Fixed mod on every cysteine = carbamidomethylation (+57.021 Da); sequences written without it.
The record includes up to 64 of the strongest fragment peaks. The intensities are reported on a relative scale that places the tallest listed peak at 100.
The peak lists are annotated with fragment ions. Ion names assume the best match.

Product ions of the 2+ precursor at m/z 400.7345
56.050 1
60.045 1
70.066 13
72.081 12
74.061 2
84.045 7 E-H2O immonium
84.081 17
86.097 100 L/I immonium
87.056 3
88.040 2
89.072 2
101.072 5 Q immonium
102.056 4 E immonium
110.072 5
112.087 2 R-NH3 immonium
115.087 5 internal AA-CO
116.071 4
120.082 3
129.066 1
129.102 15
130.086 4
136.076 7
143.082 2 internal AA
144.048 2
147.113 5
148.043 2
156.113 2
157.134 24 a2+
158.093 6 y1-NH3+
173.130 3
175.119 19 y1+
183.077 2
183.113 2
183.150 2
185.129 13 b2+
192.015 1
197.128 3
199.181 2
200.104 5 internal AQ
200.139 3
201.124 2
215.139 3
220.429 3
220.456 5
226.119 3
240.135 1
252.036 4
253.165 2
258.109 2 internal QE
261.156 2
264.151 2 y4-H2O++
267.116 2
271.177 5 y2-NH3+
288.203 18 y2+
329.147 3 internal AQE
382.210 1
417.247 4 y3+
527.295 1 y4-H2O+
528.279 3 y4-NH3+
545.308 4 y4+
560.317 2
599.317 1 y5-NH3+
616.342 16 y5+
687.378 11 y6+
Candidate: LAAQELR 99%
Modified residues: none | Calculated monoisotopic mass: 799.4552 Da | Share of listed intensity explained: 63% | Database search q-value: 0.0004 | Taxon: Plasmodium falciparum | Order not shown by the fragments: none

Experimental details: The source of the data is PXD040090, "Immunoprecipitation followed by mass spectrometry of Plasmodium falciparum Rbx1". The biological material was derived from Plasmodium falciparum 3D7. Sample conditions: genotype: episomal PfRbx1-myc expression; treatment: Myc-Trap immunoprecipitation; extract: anti-Myc immunoprecipitate eluate. Peptides were generated by digestion with trypsin. Peptides were fragmented with HCD and the spectra were recorded on Q Exactive HF.